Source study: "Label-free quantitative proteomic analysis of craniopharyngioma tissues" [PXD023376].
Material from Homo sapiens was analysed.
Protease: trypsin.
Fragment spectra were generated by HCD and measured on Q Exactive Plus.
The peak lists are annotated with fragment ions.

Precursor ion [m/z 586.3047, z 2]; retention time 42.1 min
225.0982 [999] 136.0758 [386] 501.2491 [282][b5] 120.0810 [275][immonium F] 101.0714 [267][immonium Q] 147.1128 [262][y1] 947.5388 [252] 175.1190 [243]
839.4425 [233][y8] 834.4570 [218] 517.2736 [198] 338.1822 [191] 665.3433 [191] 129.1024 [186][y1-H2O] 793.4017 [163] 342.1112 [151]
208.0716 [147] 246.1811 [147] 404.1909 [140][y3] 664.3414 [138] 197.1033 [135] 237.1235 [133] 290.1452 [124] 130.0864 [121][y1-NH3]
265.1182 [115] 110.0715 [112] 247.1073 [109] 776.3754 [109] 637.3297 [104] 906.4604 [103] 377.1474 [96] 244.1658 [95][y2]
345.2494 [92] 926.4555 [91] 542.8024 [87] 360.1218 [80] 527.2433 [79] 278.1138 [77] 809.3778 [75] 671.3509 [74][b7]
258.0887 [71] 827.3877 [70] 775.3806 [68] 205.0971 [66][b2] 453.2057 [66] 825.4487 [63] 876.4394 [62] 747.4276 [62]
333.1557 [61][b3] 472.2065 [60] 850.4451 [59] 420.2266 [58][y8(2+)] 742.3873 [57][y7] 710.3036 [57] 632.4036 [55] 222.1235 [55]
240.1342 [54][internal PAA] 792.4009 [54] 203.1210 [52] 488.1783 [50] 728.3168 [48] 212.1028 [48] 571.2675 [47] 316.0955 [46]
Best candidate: FGQPAAVPC(+57.02)PK
Chance of being right: 0.90
Lower-ranked matches: n/a
Mods: carbamidomethylation on C9
Chemical formula: C53H82N14O14S
Precursor error: +7.9 ppm
Intensity explained: 26%
Backbone bonds with an ion: 8 of 10
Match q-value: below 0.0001
Protein match: Cadherin EGF LAG seven-pass G-type receptor 1 (CELSR1, Q9NYQ6)
Residues: 2070-2080
Taxon: Homo sapiens
Precursor neutral mass: 1170.595 Da